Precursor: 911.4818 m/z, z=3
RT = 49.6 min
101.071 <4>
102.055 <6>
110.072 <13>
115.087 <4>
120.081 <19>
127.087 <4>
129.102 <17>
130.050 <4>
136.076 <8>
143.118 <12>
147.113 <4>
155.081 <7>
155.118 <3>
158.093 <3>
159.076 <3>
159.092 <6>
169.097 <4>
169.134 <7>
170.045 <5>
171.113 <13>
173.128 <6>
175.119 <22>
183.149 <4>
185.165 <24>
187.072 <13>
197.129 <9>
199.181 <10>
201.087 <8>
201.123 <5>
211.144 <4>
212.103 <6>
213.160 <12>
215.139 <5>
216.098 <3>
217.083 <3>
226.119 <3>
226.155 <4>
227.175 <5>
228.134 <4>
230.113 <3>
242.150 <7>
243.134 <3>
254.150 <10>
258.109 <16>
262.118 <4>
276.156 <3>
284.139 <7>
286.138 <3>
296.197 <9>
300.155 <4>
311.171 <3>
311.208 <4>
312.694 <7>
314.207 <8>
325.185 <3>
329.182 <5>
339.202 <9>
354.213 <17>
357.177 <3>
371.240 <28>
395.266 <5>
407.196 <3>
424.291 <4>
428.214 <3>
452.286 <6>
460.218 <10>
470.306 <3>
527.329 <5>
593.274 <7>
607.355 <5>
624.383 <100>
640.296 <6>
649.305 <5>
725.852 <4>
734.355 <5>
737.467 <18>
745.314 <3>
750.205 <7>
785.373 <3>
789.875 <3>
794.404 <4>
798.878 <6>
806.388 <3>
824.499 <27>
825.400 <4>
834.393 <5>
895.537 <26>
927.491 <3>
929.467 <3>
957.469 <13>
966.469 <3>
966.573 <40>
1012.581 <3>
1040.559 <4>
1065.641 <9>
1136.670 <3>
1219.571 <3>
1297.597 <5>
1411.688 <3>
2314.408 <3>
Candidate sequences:
1. VLTVEDHYPEGGLGEAVAASLPGVPVR 0.99
Formula: C122H194N32O39; Error: +2.0 ppm; Backbone bonds with an ion: 17 of 26; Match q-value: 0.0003; Neutral mass: 2731.424 Da
Peaks accounted for:
624.38	y6
966.57	y10
371.24	y3
824.50	y8
895.54	y9
185.17	a2
175.12	y1
737.47	y7
354.21	y3-NH3
258.11	internal GEA
187.07	internal EG
957.47	b8
110.07	imm(H)
171.11	internal GL
143.12	internal GL-CO
213.16	b2
254.15	internal PGV
296.20	b3-H2O
197.13	internal VP
1065.64	y11
136.08	imm(Y)
314.21	b3
201.09	internal EA
155.08	internal PG
312.69	y6(2+)
242.15	internal AVA
169.13	internal VP-CO
173.13	internal TV-CO
102.06	imm(E)
212.10	internal AAS-H2O
798.88	b15(2+)
640.30	b12-H2O(2+)
734.36	b14(2+)
395.27	b4-H2O
201.12	internal TV
215.14	internal LT
527.33	y5
834.39	b16(2+)
649.31	b12(2+)
607.36	y6-NH3
329.18	internal VAAS
1297.60	b12
228.13	internal GGL
794.40	b7
300.16	internal LGE
183.15	internal LP-CO
211.14	internal LP
825.40	b16-H2O(2+)
127.09	internal PG-CO
470.31	y4
789.88	b15-H2O(2+)
159.08	internal AS
158.09	y1-NH3
357.18	internal EGGL
1136.67	y12
230.11	internal AAS
929.47	a8

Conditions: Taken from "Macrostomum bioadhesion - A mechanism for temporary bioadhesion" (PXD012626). The sample was obtained from Macrostomum lignano. Recorded for this sample: strain: DV1. The proteins were cleaved with trypsin. Instrument: Q Exactive; fragmentation: HCD.